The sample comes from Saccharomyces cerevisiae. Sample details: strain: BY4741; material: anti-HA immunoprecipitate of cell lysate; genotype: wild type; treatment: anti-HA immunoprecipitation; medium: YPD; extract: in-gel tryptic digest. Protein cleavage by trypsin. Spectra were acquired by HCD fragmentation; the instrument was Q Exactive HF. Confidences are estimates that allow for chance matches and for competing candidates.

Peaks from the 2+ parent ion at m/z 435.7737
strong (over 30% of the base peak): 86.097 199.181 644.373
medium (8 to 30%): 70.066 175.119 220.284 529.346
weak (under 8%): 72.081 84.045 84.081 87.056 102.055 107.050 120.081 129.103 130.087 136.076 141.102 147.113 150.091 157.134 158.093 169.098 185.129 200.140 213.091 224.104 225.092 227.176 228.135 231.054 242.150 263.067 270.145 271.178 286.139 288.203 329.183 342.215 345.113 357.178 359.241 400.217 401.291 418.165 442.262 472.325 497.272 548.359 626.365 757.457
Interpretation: LLDQLLR - tentative, 40%; alternatively LLDQILR - tentative, 40%; alternatively none of these - doubtful, 20%
The sequence fits with Ile and with Leu.
Neutral mass: 869.533 Da
Labelled peaks for the leading candidate: imm(Q-NH3) (84.045) | imm(L/I) (86.097) | y1-NH3 (158.093) | y1 (175.119) | a2 (199.181) | b2 (227.176) | int QL (242.150) | y2-NH3 (271.178) | y2 (288.203) | int LDQ (357.178) | y3 (401.291) | y4 (529.346) | y5-H2O (626.365) | y5 (644.373) | y6 (757.457)